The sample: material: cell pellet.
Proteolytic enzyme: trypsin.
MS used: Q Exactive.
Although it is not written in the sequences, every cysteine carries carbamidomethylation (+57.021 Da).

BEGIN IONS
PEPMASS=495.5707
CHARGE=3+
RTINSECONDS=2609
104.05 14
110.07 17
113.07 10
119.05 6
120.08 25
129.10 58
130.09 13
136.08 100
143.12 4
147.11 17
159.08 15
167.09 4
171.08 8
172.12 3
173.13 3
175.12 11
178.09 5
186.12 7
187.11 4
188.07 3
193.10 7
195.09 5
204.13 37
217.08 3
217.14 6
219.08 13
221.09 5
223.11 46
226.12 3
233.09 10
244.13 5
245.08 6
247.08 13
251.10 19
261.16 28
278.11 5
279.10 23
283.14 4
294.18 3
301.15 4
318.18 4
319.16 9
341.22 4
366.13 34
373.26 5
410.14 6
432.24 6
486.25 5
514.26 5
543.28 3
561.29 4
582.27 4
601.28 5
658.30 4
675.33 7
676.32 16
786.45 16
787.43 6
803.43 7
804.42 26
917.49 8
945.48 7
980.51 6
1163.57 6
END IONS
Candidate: ASYDMIKDELN(deam)GK [very high]
Modified residues: deamidation on N11
Molecular formula: C63H101N15O24S
Calculated monoisotopic mass: 1483.6865 Da
Intensity explained: 51%
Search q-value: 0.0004
Protein: ABC transporter substrate-binding protein PnrA-like domain-containing protein (HMPREF9195_00118, A0AA87THL6)
Position in protein: 295-307
Observed mass: 1483.690 Da
Stretches of unproven order: A1-S2, D4-M5
Fragment ions: 104.05 is imm(M); 129.10 is y1-H2O; 130.09 is y1-NH3; 136.08 is imm(Y); 147.11 is y1; 159.08 is b2; 186.12 is y2-H2O; 187.11 is y2-NH3; 204.13 is y2; 301.15 is y3-H2O; 319.16 is y3; 366.13 is internal SYD; 410.14 is internal YDM; 432.24 is y4; 486.25 is internal IKDE; 543.28 is y5-H2O; 561.29 is y5; 582.27 is y10(2+); 658.30 is y6-H2O; 676.32 is y6; 804.42 is y7; 917.49 is y8; 1163.57 is y10